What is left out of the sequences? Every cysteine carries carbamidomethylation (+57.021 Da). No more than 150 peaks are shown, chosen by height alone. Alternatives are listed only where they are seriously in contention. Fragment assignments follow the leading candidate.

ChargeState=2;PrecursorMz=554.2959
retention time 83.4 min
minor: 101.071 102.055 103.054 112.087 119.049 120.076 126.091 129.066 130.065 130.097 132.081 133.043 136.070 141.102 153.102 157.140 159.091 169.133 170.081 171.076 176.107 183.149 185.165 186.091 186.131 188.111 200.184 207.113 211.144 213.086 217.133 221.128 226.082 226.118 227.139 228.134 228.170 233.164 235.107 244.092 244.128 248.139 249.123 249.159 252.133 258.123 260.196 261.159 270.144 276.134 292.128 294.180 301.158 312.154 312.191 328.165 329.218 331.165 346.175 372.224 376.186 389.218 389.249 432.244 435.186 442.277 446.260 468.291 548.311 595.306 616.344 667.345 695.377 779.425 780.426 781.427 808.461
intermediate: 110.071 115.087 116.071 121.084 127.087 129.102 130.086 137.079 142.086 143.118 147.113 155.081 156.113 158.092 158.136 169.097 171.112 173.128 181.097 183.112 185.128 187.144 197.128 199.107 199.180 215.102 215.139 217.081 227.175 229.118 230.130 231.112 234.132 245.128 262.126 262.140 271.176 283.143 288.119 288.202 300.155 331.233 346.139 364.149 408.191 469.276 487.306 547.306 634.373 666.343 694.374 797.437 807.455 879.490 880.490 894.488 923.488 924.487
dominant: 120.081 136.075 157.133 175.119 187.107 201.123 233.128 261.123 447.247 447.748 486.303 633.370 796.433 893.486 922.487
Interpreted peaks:
- 112.087: Imm-R-NH3
- 120.081: Imm-F
- 121.084: Imm-F+i
- 136.075: Imm-Y
- 137.079: Imm-Y+i
- 158.092: y(1)-NH3
- 169.133: internal VP-CO
- 171.112: internal PT-CO
- 175.119: y(1)
- 181.097: internal PT-H2O
- 187.107: a(2)
- 187.144: internal TL-CO
- 188.111: a(2)+i
- 197.128: internal VP
- 199.107: internal PT
- 215.102: b(2)
- 215.139: internal TL
- 217.133: internal FP-CO
- 233.128: internal PY-CO
- 234.132: internal PY-CO+i
- 245.128: internal FP
- 261.123: internal PY
- 262.126: internal PY+i
- 271.176: y(2)-NH3
- 288.202: y(2)
- 294.180: internal PTL-H2O
- 312.154: b(3)
- 312.191: internal PTL
- 328.165: internal FPT-H2O
- 346.175: internal FPT
- 372.224: y(3)-NH3
- 389.249: y(3)
- 408.191: internal PYF
- 447.247: y(7)²⁺
- 447.748: y(7)²⁺+i
- 468.291: y(4)-H2O
- 469.276: y(4)-NH3
- 486.303: y(4)
- 487.306: y(4)+i
- 616.344: y(5)-NH3
- 633.370: y(5)
- 634.373: y(5)+i
- 796.433: y(6)
- 797.437: y(6)+i
- 893.486: y(7)
- 894.488: y(7)+i
Top hit: DVPYFPTLR
Estimated probability: 0.99
Modified residues: none; Calculated monoisotopic mass: 1106.5760 Da; Error: +1.1 ppm; Cleavages seen: 7 of 8; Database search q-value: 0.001; Source protein: Bm2149 (Bm1_36830, A0A0K0J4M6); Protein positions: 76-84; Observed mass: 1106.577 Da

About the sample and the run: The analysed material came from Brugia malayi. Experimental condition: material: microfilariae; time: microfilariae; treatment: PNGase F deglycosylation in 18O water; extract: total tryptic peptides (no enrichment). Cleaved with trypsin. Tandem mass spectra were obtained on Q Exactive by means of HCD fragmentation.